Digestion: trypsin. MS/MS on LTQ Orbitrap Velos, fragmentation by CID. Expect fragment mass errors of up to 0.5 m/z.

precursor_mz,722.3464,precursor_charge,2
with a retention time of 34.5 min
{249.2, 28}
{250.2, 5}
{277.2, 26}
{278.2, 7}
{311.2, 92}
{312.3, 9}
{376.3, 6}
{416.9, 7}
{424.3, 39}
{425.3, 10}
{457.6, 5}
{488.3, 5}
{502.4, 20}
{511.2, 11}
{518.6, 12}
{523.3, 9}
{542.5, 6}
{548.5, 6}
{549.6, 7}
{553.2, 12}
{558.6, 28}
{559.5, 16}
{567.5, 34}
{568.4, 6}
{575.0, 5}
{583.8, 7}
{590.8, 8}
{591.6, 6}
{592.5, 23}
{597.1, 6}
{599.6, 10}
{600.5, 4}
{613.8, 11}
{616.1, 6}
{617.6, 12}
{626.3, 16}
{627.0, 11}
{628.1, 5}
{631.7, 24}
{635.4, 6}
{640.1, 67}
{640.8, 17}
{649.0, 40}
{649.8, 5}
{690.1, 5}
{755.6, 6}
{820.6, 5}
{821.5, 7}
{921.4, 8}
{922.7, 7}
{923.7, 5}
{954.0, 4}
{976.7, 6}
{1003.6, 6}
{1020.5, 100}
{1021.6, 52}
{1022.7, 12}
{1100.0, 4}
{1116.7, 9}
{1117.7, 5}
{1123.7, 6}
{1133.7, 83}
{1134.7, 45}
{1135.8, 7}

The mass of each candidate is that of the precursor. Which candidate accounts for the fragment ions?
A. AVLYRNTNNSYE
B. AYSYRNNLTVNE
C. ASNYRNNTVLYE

C, namely ASNYRNNTVLYE. Series b and y, matched ions: 6 for A, 6 for B and 11 for C.

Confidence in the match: 99%
Fragment ions: {"y2 +YE": 311.2, "y3 +L": 424.3, "y4 +V": 523.3, "b5": 592.5, "b8 +NNT": 921.4, "b9 +V": 1020.5, "b10 +L": 1133.7, "b10^2": 567.5, "b11^2 +Y": 649.0, "b9-NH3": 1003.6, "y3 M+1": 425.3, "b9 M+1": 1021.6, "b10 M+1": 1134.7}